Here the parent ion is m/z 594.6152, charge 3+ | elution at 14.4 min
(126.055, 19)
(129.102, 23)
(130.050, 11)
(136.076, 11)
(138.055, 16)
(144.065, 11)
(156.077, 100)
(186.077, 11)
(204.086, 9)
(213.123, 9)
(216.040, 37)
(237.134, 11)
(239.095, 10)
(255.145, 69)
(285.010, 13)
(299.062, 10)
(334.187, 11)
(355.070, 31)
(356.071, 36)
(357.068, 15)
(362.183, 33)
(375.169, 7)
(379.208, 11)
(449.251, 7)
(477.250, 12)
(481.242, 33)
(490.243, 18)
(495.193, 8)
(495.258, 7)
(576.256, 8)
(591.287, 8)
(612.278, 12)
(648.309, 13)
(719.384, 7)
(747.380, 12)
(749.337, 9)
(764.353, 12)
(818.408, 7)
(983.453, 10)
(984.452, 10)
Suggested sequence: [-17.0265]-QIHQTGVASQHNQDVH
Reliability: very high, 99%
Competing matches: none
Chemical formula: C74H112N26O26; Mass error: -0.2 ppm; Taxon: Hermetia illucens; Neutral mass: 1780.824 Da
Matched peaks: y(1) = 156.08, y(2)-H2O = 237.13, y(2) = 255.15, a(3) = 334.19, b(3) = 362.18, y(6) 2+ = 375.17, int IHQ = 379.21, b(4) = 490.24, int HNQD = 495.19, b(5) = 591.29, y(5) = 612.28, b(6) = 648.31, a(7) = 719.38, b(7) = 747.38, y(6) = 749.34, b(14) 2+ = 764.35, b(8) = 818.41

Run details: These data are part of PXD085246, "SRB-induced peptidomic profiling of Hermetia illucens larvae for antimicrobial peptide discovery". In terms of species, the sample is from Hermetia illucens. Note that the peptides were measured with no protease digestion. The mass spectrometer used was Q Exactive HF-X, with HCD as the fragmentation method.